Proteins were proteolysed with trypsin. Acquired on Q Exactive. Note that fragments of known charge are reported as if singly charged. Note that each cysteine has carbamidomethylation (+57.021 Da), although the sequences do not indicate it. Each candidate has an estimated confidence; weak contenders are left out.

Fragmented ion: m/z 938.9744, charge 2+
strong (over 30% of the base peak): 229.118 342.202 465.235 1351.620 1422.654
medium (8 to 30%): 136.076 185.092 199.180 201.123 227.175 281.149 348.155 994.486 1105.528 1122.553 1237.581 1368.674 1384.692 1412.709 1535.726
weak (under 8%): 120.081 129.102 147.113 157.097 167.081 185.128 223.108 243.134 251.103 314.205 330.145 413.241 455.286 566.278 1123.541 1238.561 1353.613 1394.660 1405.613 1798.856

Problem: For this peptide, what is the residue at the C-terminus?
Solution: Valine (V)

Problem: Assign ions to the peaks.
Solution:
mz,ion
281.149,y2 +YV
465.235,y4 +PS
566.278,y5 +T
994.486,y9
1122.553,y10 +Q
1237.581,y11 +D
1351.620,y12 +N
1422.654,y13 +A
1535.726,y14 +I
229.118,b2 +VE
342.202,b3 +I
455.286,b4 +I
1412.709,b13
1105.528,y10-NH3
201.123,a2
314.205,a3
157.097,PS-CO internal
167.081,PS-H2O internal
185.092,PS internal
185.128,IA internal
199.180,II-CO internal
223.108,SY-CO internal
227.175,II internal
243.134,EI internal
251.103,SY internal
330.145,PSY-H2O internal
348.155,PSY internal
136.076,imm Y

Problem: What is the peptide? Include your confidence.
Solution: VEIIANDQGNRTTPSYV (0.99)

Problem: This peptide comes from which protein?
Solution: Heat shock cognate 71 kDa protein (hspa8, Q90473), residues 26 to 42; the same sequence is also encoded elsewhere (other genes: 7).

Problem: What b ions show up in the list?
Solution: b2, b3, b4 and b13.

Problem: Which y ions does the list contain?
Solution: y2, y4, y5, y9, y10, y11, y12, y13 and y14.